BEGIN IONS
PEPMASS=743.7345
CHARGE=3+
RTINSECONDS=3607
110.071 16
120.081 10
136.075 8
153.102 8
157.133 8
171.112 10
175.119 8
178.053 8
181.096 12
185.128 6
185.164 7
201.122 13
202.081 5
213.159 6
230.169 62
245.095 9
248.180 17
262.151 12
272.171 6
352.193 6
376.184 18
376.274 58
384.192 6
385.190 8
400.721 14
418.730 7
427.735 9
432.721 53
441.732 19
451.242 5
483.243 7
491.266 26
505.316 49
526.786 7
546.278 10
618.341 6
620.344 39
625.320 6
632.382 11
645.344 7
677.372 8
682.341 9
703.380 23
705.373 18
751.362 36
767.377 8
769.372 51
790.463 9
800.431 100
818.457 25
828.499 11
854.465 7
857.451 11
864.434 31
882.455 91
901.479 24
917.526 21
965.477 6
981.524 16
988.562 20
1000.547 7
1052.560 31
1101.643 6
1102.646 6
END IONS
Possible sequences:
- (tmt)-M(ox)FTGSIVAIVTPM(ox)DEK(tmt), 65%
- (tmt)-M(ox)FTGSIVALVTPM(ox)DEK(tmt), 35%
The sequence fits with Ile and with Leu.
Observed mass: 2228.182 Da
Fragment annotation (best match): 376.274 = y1, 505.316 = y2, 620.344 = y3, 767.377 = y4, 384.192 = y4²⁺, 864.434 = y5, 432.721 = y5²⁺, 965.477 = y6, 483.243 = y6²⁺, 625.320 = b3, 682.341 = b4, 769.372 = b5, 882.455 = b6, 981.524 = b7, 1052.560 = b8, 703.380 = y4-CH4SO, 352.193 = y4-CH4SO²⁺, 800.431 = y5-CH4SO, 400.721 = y5-CH4SO²⁺, 901.479 = y6-CH4SO, 451.242 = y6-CH4SO²⁺, 1000.547 = y7-CH4SO, 618.341 = b4-CH4SO, 705.373 = b5-CH4SO, 751.362 = b5-H2O, 818.457 = b6-CH4SO, 917.526 = b7-CH4SO, 988.562 = b8-CH4SO, 1101.643 = b9-CH4SO, 854.465 = a6, 157.133 = internal AI-CO, 171.112 = internal VA, 185.128 = internal AI, 185.164 = internal IV-CO, 201.122 = internal SI, 213.159 = internal IV, 245.095 = internal PM(ox), 120.081 = imm(F), 230.169 = whole tag, 1102.646 = b9-CH4SO 13C

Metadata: Peptides were generated by digestion with trypsin.